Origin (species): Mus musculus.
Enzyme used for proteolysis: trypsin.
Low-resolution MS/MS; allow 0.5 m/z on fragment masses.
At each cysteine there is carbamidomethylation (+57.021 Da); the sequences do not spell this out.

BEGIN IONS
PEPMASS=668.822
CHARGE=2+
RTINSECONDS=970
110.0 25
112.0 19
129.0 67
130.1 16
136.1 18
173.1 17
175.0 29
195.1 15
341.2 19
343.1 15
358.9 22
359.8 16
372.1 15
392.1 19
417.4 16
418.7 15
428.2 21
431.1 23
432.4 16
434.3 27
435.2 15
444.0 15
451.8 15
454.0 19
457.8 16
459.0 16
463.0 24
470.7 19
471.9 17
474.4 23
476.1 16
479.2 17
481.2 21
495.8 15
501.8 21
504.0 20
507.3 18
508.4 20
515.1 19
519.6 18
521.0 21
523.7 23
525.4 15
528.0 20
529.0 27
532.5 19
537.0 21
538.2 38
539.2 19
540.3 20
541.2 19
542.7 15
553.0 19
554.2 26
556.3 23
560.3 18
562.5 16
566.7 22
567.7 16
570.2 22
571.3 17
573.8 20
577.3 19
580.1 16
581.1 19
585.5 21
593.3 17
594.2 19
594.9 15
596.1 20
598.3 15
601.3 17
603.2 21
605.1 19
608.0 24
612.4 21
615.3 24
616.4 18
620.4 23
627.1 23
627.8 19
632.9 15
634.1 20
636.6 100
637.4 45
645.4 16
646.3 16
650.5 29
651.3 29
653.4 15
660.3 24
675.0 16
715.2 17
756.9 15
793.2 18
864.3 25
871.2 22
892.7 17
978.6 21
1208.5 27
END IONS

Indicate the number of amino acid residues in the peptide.
12 amino acid residues.

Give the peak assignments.
175.0 = y1 +R, 434.3 = y4 +TSA, 864.3 = y8, 978.6 = y9 +N, 1208.5 = y11 +TE, 560.3 = b5, 341.2 = b3-H2O

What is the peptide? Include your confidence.
1. KTENSEVDTSAR (high, 95%)

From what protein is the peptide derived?
Biorientation of chromosomes in cell division protein 1-like 1 (Bod1l, E9Q6J5), residues 1456 to 1467.

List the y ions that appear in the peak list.
y1, y4, y8, y9 and y11.